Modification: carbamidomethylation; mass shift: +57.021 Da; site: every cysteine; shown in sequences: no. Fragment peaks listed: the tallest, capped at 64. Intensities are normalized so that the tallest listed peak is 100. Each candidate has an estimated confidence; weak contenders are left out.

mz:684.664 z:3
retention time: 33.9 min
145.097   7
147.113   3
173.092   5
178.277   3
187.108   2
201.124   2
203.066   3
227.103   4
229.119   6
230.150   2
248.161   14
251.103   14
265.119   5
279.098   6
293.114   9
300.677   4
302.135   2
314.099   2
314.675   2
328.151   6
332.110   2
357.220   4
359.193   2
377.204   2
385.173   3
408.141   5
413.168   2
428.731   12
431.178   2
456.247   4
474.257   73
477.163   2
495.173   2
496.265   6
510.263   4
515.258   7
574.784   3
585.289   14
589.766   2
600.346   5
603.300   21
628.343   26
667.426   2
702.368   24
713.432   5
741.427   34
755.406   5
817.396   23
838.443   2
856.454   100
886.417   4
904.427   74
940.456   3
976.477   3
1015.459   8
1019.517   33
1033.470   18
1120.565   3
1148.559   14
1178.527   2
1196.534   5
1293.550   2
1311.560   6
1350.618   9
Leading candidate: TAARDIIDYESDVEPETK
Confidence in the match: confident, 99%
Next best: none
Elemental formula: C87H138N22O35
Intensity explained: 94%
Cleavages seen: 14 of 17
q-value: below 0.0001
Taxon: Homo sapiens
Precursor neutral mass: 2050.970 Da
Order taken from the database: T1-A2, A3-D5
Assigned peaks: a(2) at 145.097, y(1) at 147.113, b(2) at 173.092, int. SD at 203.066, int. EP at 227.103, y(4)-NH3++ at 229.119, y(2)-H2O at 230.150, y(2) at 248.161, int. DY-CO at 251.103, int. YE-CO at 265.119, int. DY at 279.098, int. YE at 293.114, int. SDV at 302.135, int. ESD-H2O at 314.099, b(6)++ at 314.675, int. PET at 328.151, int. ESD at 332.110, y(3)-H2O at 359.193, y(3) at 377.204, int. DYE at 408.141, b(8)++ at 428.731, int. ESDV at 431.178, y(4)-H2O at 456.247, y(4) at 474.257, int. DYES at 495.173, b(9)++ at 510.263, b(5) at 515.258, b(10)++ at 574.784, y(5)-H2O at 585.289, y(10)-H2O++ at 589.766, a(6) at 600.346, y(5) at 603.300, b(6) at 628.343, y(6) at 702.368, a(7) at 713.432, b(7) at 741.427, y(7) at 817.396, b(8)-H2O at 838.443, b(8) at 856.454, y(8)-H2O at 886.417, y(8) at 904.427, y(16)++ at 940.456, y(9)-H2O at 1015.459, b(9) at 1019.517, y(9) at 1033.470, a(10) at 1120.565, b(10) at 1148.559, y(10)-H2O at 1178.527, y(10) at 1196.534, y(11)-H2O at 1293.550, y(11) at 1311.560, b(12) at 1350.618

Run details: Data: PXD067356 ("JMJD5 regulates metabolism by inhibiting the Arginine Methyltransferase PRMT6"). The study's record names Homo sapiens and Mus musculus. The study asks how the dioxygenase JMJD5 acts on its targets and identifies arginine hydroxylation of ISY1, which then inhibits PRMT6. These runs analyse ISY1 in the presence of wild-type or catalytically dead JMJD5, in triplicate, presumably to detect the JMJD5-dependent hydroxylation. Recorded for this sample: genotype: JMJD5 catalytically dead mutant. Protein digestion was performed with trypsin. Acquisition: HCD on Orbitrap Fusion Lumos.